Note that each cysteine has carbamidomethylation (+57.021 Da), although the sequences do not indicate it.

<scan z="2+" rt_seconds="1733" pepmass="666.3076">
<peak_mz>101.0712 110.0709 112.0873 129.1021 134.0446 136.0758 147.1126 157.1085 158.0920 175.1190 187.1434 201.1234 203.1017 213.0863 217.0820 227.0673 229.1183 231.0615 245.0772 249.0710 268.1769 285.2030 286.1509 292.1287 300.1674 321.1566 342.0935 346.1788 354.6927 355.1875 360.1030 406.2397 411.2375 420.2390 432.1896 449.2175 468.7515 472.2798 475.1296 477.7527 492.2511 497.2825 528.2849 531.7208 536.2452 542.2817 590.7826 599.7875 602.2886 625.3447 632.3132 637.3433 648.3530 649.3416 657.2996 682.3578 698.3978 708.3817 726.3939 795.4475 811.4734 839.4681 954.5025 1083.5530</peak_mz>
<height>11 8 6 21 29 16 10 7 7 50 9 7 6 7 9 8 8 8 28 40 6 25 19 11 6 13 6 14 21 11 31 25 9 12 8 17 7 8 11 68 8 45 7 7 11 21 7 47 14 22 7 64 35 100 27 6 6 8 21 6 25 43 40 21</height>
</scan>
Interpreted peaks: 134.0446: y1+; 249.0710: y2+; 285.2030: b2+; 497.2825: b4+; 625.3447: b5+; 726.3939: b6+; 839.4681: b7+; 420.2390: b7++; 954.5025: b8+; 477.7527: b8++; 1083.5530: b9+; 542.2817: b9++; 599.7875: b10++; 231.0615: y2-H2O+; 360.1030: y3-H2O+; 475.1296: y4-H2O+; 268.1769: b2-NH3+; 708.3817: b6-H2O+; 354.6927: b6-H2O++; 355.1875: b6-NH3++; 411.2375: b7-H2O++; 468.7515: b8-H2O++; 590.7826: b10-H2O++; 698.3978: a6+; 811.4734: a7+; 657.2996: precursor-H2O++; 201.1234: int. LD-CO; 213.0863: int. PD; 217.0820: int. DE-CO; 227.0673: int. DE-H2O; 229.1183: int. LD; 245.0772: int. DE; 101.0712: Q immonium; 112.0873: R-NH3 immonium
Hits:
#1 RKPDQTLDEDD: confident, 99%
Mods: none; Chemical formula: C53H86N16O24; Explained intensity: 57%; Bond coverage: 8 of 10; Taxon: Mus musculus; Precursor neutral mass: 1330.601 Da; Cleavage: one end was not made by the enzyme; Order taken from the database: R1-K2, P3-D4

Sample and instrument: The origin of the sample is Mus musculus. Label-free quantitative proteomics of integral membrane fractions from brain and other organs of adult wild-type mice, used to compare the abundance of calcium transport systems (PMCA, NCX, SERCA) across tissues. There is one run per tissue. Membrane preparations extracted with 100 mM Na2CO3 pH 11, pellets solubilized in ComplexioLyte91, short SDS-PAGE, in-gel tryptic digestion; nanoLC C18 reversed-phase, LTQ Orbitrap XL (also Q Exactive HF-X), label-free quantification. Recorded for this sample: genotype: wild type; material: skeletal muscle; extract: integral membrane fraction (carbonate-extracted); time: adult. Enzymatic digestion was performed using trypsin.